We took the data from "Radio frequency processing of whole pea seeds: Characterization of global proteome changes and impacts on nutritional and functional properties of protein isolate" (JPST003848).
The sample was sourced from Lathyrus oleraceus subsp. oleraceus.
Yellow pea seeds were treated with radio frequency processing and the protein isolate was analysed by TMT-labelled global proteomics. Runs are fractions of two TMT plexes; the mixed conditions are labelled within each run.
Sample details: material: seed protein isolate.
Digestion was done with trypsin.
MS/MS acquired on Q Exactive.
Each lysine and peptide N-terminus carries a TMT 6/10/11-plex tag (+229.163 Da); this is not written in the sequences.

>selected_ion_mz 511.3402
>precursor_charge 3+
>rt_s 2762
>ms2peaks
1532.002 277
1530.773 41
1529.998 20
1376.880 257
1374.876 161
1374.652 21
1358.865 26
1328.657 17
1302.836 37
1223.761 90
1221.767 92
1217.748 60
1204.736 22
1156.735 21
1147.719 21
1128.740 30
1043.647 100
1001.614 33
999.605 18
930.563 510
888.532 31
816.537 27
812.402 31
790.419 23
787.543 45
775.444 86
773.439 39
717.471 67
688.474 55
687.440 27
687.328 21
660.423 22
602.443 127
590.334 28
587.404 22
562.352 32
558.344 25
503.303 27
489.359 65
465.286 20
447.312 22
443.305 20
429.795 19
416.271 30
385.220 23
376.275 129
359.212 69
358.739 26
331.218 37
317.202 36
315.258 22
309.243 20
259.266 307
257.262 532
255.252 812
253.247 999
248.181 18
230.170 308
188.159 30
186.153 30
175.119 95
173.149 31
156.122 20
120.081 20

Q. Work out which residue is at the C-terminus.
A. Residue: lysine (K).

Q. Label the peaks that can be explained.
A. [(376.275, "y1 +K"), (489.359, "y2 +L"), (602.443, "y3 +L"), (717.471, "y4 +D"), (816.537, "y5 +V"), (587.404, "y6++ +K"), (359.212, "b1 +E"), (358.739, "b2++ +K"), (930.563, "b4 +VD"), (1043.647, "b5 +L"), (1156.735, "b6 +L"), (331.218, "a1"), (688.474, "a2"), (787.543, "a3"), (1128.740, "a6"), (1532.002, "precursor"), (230.170, "cleaved tag")]

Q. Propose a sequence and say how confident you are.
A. EKVDLLK, probability 99%

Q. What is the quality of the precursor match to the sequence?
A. Error in ppm: +2.2 (calculated m/z 511.3391).